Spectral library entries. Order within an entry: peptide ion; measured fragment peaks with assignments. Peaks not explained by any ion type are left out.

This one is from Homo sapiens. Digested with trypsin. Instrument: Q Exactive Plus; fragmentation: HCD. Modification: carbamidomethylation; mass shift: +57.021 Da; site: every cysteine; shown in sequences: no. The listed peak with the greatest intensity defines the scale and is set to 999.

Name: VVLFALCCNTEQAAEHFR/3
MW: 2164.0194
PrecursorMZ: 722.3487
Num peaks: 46
110.071 80 Imm-H
120.081 267 Imm-F
133.043 110 Imm-C(cam)
171.149 974 a2
175.119 206 y1
191.118 65 internal FA-CO
199.144 999 b2
213.160 80 internal VL
219.113 120 internal FA
233.165 269 internal LF-CO
261.160 227 internal LF
312.228 260 b3
321.070 47 internal CC
322.187 185 y2
332.196 295 internal LFA
345.157 46 internal ALC
360.229 70 internal VLF
459.244 220 y3
530.334 49 b5
588.292 188 y4
659.327 216 y5
673.296 62 y11-NH3++
681.799 156 y11++
730.361 310 y6
753.293 147 y12-NH3++
761.812 576 y12++
809.348 63 y13-H2O++
809.846 84 y13-NH3++
818.355 338 y13++
844.875 50 y14-H2O++
845.371 96 y14-NH3++
853.870 498 y14++
858.425 320 y7
918.409 49 y15-H2O++
918.900 86 y15-NH3++
927.404 395 y15++
927.906 526 y15++ iso1
975.448 66 y16-NH3++
983.947 315 y16++
984.449 447 y16++ iso1
987.457 248 y8
1033.491 47 y17++
1088.522 212 y9
1202.539 165 y10
1362.589 199 y11
1522.617 170 y12
Match confidence: almost certain

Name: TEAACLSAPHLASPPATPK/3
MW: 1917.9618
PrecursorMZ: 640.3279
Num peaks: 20
110.071 999 Imm-H
129.102 657 y1-H2O
130.086 203 y1-NH3
147.113 180 y1
203.102 972 a2
231.098 956 b2
235.119 167 internal PH
244.166 627 y2
302.135 459 b3
303.113 295 internal AAC
558.316 342 y11++
610.359 190 y6
693.888 219 y14++
697.393 254 y7
773.908 257 y15++
774.410 411 y15++ iso1
800.428 158 y16-H2O++
809.425 401 y16++
844.943 743 y17++
1115.619 406 y11
Match confidence: almost certain

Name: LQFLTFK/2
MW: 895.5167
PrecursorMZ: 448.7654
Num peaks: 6
120.081 376 Imm-F
147.113 320 y1
294.182 358 y2
395.229 379 y3
655.381 999 y5
783.438 386 y6
Match confidence: almost certain